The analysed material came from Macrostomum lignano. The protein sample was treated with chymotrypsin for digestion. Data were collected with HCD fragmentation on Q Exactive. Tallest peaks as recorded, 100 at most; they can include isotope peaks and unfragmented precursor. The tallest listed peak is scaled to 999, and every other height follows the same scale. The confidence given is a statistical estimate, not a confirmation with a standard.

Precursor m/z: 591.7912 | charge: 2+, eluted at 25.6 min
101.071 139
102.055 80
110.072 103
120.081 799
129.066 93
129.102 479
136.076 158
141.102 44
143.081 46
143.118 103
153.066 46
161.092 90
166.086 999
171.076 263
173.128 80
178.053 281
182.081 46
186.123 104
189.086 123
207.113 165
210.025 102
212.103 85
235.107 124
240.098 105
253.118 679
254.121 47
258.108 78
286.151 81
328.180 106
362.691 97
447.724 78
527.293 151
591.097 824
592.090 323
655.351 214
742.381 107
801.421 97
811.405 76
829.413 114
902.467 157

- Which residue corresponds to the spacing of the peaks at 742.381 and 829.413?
  The match is serine (S): gap 87.032, residue mass 87.032.

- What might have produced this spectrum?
  #1 ERAGIQSSTSF, very high

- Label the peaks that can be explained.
  imm(Q) = 101.071, a1+ = 102.055, imm(F) = 120.081, int(AG) = 129.066, int(ST-CO) = 161.092, y1+ = 166.086, int(ST-H2O) = 171.076, int(ST) = 189.086, y2-H2O+ = 235.107, y2+ = 253.118, y2+ 13C = 254.121, b2+ = 286.151, b6++ = 328.180, b7-H2O++ = 362.691, b5+ = 527.293, b6+ = 655.351, b7+ = 742.381, a8+ = 801.421, b8-H2O+ = 811.405, b8+ = 829.413

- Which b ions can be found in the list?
  b2, b5, b6, b7 and b8.